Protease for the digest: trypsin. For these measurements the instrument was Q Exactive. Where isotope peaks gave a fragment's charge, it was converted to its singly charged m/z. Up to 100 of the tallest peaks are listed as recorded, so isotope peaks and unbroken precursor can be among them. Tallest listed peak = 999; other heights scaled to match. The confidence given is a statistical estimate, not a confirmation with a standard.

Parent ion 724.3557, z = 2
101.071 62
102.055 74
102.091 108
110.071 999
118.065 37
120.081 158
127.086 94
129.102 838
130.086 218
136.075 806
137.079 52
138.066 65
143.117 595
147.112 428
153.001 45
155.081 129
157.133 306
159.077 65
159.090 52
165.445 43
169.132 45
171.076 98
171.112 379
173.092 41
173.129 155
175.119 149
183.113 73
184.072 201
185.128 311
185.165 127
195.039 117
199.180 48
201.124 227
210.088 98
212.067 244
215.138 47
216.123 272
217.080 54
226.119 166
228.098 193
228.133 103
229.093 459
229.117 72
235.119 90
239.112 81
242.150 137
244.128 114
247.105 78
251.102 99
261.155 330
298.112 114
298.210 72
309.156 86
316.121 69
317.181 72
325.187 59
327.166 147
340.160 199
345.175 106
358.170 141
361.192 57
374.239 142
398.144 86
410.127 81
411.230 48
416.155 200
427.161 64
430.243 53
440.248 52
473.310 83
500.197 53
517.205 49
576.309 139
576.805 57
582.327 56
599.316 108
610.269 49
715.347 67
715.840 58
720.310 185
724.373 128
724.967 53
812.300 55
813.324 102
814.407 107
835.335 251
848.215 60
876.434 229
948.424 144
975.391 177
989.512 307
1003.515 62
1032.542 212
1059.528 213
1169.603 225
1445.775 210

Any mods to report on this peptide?
None.

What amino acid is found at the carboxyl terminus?
K, that is, lysine.

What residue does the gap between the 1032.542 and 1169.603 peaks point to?
Spacing 137.061 -> histidine (H), residue mass 137.059.

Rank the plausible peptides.
DYHTESLEVLNK (confidence 0.99)

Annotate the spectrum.
- 102.055: E immonium
- 110.071: H immonium
- 129.102: y1-H2O
- 130.086: y1-NH3
- 136.075: Y immonium
- 137.079: Y immonium M+1
- 147.112: y1
- 244.128: y2-NH3
- 251.102: a2
- 261.155: y2
- 374.239: y3
- 398.144: b3-H2O
- 416.155: b3
- 473.310: y4
- 517.205: b4
- 576.309: y10-H2O(2+)
- 715.347: precursor-H2O(2+)
- 715.840: precursor-NH3(2+)
- 975.391: b8
- 1032.542: y9
- 1169.603: y10